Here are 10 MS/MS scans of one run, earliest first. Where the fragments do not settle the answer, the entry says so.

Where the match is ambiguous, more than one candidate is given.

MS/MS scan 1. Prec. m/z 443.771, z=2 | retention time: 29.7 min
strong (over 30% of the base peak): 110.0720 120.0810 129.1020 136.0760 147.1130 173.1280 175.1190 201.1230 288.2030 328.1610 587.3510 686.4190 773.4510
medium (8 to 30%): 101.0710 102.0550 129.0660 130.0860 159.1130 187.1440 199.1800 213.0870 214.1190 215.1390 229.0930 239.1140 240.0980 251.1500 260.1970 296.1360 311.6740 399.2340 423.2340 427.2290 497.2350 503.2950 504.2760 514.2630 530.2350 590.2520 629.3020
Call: LSVNNVLK (prob. 0.99)
Molecular formula: C39H71N11O12 | Calculated mass: 885.5284 Da | Intensity explained: 45% | Measured neutral mass: 885.527 Da
Labelled peaks: {"y1-H2O": 129.1020, "y1-NH3": 130.0860, "y1": 147.1130, "a2": 173.1280, "b2": 201.1230, "y2": 260.1970, "int VNN": 328.1610, "int VNNV": 427.2290, "y5": 587.3510, "y6": 686.4190, "y7": 773.4510}

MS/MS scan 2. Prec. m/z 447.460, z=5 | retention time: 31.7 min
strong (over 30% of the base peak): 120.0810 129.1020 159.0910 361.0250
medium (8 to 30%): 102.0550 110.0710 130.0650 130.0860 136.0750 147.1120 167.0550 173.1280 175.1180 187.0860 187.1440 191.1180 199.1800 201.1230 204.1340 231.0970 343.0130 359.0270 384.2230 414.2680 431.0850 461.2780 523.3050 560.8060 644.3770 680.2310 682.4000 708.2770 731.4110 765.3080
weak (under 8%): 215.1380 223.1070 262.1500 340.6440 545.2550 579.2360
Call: LIKEGETVTEVIHGEPIIKK (prob. 0.60)
Measured neutral mass: 2232.264 Da
Labelled peaks: {"imm. E": 102.0550, "imm. H": 110.0710, "y1-H2O": 129.1020, "y1-NH3": 130.0860, "y1": 147.1120, "a2": 199.1800, "y8(2+)": 461.2780, "y12(2+)": 682.4000}

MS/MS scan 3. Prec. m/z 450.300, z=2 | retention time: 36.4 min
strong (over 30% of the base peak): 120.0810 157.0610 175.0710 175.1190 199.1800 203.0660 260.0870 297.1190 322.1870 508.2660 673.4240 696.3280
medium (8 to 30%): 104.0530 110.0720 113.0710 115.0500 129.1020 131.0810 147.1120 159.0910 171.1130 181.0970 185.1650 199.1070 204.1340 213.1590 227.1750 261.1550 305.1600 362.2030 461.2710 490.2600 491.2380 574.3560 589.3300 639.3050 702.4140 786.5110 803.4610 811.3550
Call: LLVLVTGGK (prob. 0.99)
Molecular formula: C42H78N10O11 | Calculated mass: 898.5852 Da | Intensity explained: 20% | Measured neutral mass: 898.585 Da
Labelled peaks: {"y1-H2O": 129.1020, "y1": 147.1120, "a2": 199.1800, "y2": 204.1340, "b2": 227.1750, "y3": 261.1550, "y4": 362.2030, "y5": 461.2710, "y6": 574.3560, "y7": 673.4240, "y8": 786.5110}
Probable second peptide in the scan: SDGMWFR, charge 2, m/z 449.70; its peaks: y1 175.1190, b2 203.0660, b3 260.0870, y2 322.1870, y3 508.2660, y4 639.3050, y5 696.3280, y6 811.3550

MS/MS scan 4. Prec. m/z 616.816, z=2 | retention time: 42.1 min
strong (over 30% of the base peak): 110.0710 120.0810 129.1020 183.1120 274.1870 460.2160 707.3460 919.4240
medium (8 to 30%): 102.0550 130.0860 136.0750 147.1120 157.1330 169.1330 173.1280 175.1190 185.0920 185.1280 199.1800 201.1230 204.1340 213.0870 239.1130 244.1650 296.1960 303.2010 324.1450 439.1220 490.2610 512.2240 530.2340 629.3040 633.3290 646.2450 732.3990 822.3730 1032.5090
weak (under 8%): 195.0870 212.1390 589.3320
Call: VTLPDFNGDVR (prob. 0.99)
Molecular formula: C54H85N15O18 | Calculated mass: 1231.6197 Da | Intensity explained: 50% | Measured neutral mass: 1231.617 Da
Labelled peaks: {"imm. F": 120.0810, "a2": 173.1280, "y1": 175.1190, "b2-H2O": 183.1120, "int PD-CO": 185.0920, "b2": 201.1230, "int PD": 213.0870, "y2": 274.1870, "b3-H2O": 296.1960, "y8(2+)": 460.2160, "int PDFNGD": 646.2450, "y6": 707.3460, "y7": 822.3730, "y8": 919.4240, "y9": 1032.5090}

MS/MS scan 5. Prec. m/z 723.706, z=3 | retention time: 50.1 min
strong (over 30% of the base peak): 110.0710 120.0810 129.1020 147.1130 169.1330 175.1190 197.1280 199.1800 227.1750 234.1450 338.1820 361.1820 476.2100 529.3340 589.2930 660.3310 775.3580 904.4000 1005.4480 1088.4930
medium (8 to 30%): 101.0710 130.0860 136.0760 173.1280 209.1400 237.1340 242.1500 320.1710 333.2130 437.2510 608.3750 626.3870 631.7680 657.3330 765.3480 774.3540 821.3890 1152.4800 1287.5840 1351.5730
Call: SLHVLDTFDGHFDGVPVVSK (prob. 0.90)
Molecular formula: C99H149N25O30 | Calculated mass: 2168.0902 Da | Intensity explained: 31% | Measured neutral mass: 2168.096 Da
Labelled peaks: {"imm. H": 110.0710, "imm. F": 120.0810, "y1-H2O": 129.1020, "y1-NH3": 130.0860, "y1": 147.1130, "a2": 173.1280, "y2": 234.1450, "b3-H2O": 320.1710, "y3": 333.2130, "b3": 338.1820, "b4": 437.2510, "y5": 529.3340}

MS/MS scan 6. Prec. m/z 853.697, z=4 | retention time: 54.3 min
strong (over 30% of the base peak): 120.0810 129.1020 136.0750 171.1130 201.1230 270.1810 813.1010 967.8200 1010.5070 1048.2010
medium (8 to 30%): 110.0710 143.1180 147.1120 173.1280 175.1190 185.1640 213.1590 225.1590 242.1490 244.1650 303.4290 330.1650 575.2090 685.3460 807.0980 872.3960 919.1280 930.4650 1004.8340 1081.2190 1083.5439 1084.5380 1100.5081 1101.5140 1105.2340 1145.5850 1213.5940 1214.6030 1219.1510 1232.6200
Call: VAVIQFSDDPRVEFLLNVHSSKDEVQNAVR (prob. 0.90)
Molecular formula: C150H239N43O48 | Calculated mass: 3410.7583 Da | Intensity explained: 57% | Measured neutral mass: 3410.759 Da
Labelled peaks: {"imm. H": 110.0710, "imm. F": 120.0810, "a2": 143.1180, "b2": 171.1130, "y1": 175.1190, "int VI-CO": 185.1640, "int VI": 213.1590, "int IQ": 242.1490, "b3": 270.1810, "y12(2+)": 685.3460, "y21(3+)": 813.1010, "y8": 930.4650, "y25(3+)": 967.8200, "y26(3+)": 1010.5070, "y27(3+)": 1048.2010, "y28(3+)": 1081.2190, "y10": 1145.5850, "y11-H2O": 1214.6030, "y21(2+)": 1219.1510, "y11": 1232.6200}

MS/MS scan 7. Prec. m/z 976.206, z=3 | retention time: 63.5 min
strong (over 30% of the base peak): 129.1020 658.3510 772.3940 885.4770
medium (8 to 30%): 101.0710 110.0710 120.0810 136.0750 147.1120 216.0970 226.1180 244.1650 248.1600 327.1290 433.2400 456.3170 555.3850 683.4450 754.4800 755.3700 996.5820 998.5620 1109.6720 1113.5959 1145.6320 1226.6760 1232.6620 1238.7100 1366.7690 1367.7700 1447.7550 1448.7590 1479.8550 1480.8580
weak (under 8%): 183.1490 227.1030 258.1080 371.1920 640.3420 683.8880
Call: KTLLVQAGGQIEQISQSFLLNPQGQTK (prob. 0.99)
Molecular formula: C129H216N36O41 | Calculated mass: 2925.5924 Da | Intensity explained: 85% | Measured neutral mass: 2925.596 Da
Labelled peaks: {"imm. Q": 101.0710, "imm. F": 120.0810, "y1-H2O": 129.1020, "y1": 147.1120, "int SQ": 216.0970, "int PQ": 226.1180, "y2": 248.1600, "int EQ": 258.1080, "int QIE": 371.1920, "y4": 433.2400, "b4": 456.3170, "b5": 555.3850, "y6-H2O": 640.3420, "y6": 658.3510, "b6": 683.4450, "b13(2+)": 683.8880, "b7": 754.4800, "y7-NH3": 755.3700, "y7": 772.3940, "y8": 885.4770, "b10": 996.5820, "y9": 998.5620, "b11": 1109.6720, "y10": 1145.6320, "y11": 1232.6620, "b12": 1238.7100, "b13": 1366.7690, "b13+i": 1367.7700, "y13": 1447.7550, "y13+i": 1448.7590, "b14": 1479.8550, "b14+i": 1480.8580}

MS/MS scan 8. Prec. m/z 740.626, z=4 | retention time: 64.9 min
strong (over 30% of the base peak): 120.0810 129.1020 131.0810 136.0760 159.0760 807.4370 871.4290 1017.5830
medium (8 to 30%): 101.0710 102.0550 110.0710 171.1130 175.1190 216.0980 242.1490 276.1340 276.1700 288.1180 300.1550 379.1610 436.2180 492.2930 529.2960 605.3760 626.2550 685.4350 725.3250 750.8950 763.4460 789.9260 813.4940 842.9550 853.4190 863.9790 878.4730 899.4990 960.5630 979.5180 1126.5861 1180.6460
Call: SAEFQLFYSPHGKDLLFTDSAIGFLR (prob. 0.90)
Molecular formula: C139H203N33O39 | Calculated mass: 2958.4916 Da | Intensity explained: 50% | Measured neutral mass: 2958.475 Da
Labelled peaks: {"imm. Q": 101.0710, "imm. E": 102.0550, "imm. H": 110.0710, "imm. F": 120.0810, "a2": 131.0810, "imm. Y": 136.0760, "b2": 159.0760, "y1": 175.1190, "int QL": 242.1490, "int FQ": 276.1340, "b3": 288.1180, "y4": 492.2930, "y5": 605.3760, "y7": 763.4460, "y14-NH3(2+)": 789.9260, "y8": 878.4730, "y9": 979.5180, "y10": 1126.5861}
Probable second peptide in the scan: LGEYGFQNALIVR, charge 2, m/z 740.40; its peaks: b2 171.1130, b3 300.1550, y6 685.4350, y7 813.4940, y8 960.5630, y9 1017.5830, y10 1180.6460

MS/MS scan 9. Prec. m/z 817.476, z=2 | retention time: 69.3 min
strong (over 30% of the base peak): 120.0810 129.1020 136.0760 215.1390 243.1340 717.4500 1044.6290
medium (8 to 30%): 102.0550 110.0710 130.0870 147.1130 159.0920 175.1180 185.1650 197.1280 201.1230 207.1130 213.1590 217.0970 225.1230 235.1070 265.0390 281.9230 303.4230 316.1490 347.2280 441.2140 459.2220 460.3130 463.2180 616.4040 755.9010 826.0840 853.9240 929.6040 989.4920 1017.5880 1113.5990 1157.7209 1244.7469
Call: ELFSLDLVTGVLTVK (prob. 0.99)
Molecular formula: C76H128N16O23 | Calculated mass: 1632.9338 Da | Intensity explained: 76% | Measured neutral mass: 1632.937 Da
Labelled peaks: {"a1": 102.0550, "imm. F": 120.0810, "y1-H2O": 129.1020, "y1-NH3": 130.0870, "y1": 147.1130, "int LV-CO": 185.1650, "int SL": 201.1230, "int FS-CO": 207.1130, "int LV": 213.1590, "a2": 215.1390, "int FS-H2O": 217.0970, "b2-H2O": 225.1230, "int FS": 235.1070, "b2": 243.1340, "int SLD": 316.1490, "y3": 347.2280, "b4-H2O": 459.2220, "y4": 460.3130, "int FSLD": 463.2180, "y6": 616.4040, "y7": 717.4500, "y9": 929.6040, "y10": 1044.6290, "y11": 1157.7209, "y12": 1244.7469}

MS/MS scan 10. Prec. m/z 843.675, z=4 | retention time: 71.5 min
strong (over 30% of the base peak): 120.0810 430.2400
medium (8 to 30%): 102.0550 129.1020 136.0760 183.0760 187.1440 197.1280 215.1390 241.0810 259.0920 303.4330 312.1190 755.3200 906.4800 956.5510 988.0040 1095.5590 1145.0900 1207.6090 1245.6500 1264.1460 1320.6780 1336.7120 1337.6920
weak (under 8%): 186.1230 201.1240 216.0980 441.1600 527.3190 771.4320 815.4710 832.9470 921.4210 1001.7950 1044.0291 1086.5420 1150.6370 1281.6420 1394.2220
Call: [-17.0265]-QAEESNLQSLVSQYFQTVADYGKDLVEKAK (prob. 0.90)
Molecular formula: C149H231N37O52 | Calculated mass: 3370.6569 Da | Intensity explained: 54% | Measured neutral mass: 3370.671 Da
Labelled peaks: {"imm. E": 102.0550, "imm. F": 120.0810, "y1-H2O": 129.1020, "imm. Y": 136.0760, "b2": 183.0760, "int GK": 186.1230, "y2-NH3": 201.1240, "int QS": 216.0980, "int EE-H2O": 241.0810, "int EE": 259.0920, "b3": 312.1190, "b4": 441.1600, "b7": 755.3200, "y15(2+)": 832.9470, "y16(2+)": 906.4800, "y17(2+)": 988.0040, "y19-H2O(2+)": 1086.5420, "y19(2+)": 1095.5590, "y20(2+)": 1145.0900, "y10": 1150.6370, "y12": 1336.7120}

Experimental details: Peptides were generated by digestion with trypsin. Instrument for these spectra: Q Exactive HF-X.